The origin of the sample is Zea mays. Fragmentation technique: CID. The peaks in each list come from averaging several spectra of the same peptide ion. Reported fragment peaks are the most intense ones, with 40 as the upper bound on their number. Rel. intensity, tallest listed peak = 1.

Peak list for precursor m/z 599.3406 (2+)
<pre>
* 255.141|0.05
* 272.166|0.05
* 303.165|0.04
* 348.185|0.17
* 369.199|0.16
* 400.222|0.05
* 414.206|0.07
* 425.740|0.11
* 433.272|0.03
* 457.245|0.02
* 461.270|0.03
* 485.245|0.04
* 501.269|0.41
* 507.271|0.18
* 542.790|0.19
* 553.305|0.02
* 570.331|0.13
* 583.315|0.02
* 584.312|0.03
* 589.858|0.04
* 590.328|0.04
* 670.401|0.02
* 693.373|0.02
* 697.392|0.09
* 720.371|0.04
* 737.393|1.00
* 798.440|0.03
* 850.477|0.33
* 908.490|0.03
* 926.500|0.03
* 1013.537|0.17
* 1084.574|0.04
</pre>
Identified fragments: y2 at 272.17; y3 at 400.22; y4 at 501.27; y6 at 737.39; y6(2+) at 369.20; y7 at 850.48; y7(2+) at 425.74; y8 at 1013.54; y8(2+) at 507.27; y9 at 1084.57; y9(2+) at 542.79; b3 at 348.19; b4 at 461.27; b6 at 697.39; b7 at 798.44; b8 at 926.50; y2-17 at 255.14; y5-17 at 583.32; y6-17 at 720.37; b8-18 at 908.49; a4 at 433.27; parent-18(2+) at 590.33; int(YLH) at 414.21; int(AYLH) at 485.25
Candidates:
#1 LAYLHVTQPR, probability 99%
Mods: none
Formula: C55H88N16O14
Calculated monoisotopic mass: 1196.6666 Da
Intensity explained: 91%
Cleavages seen: 7 of 9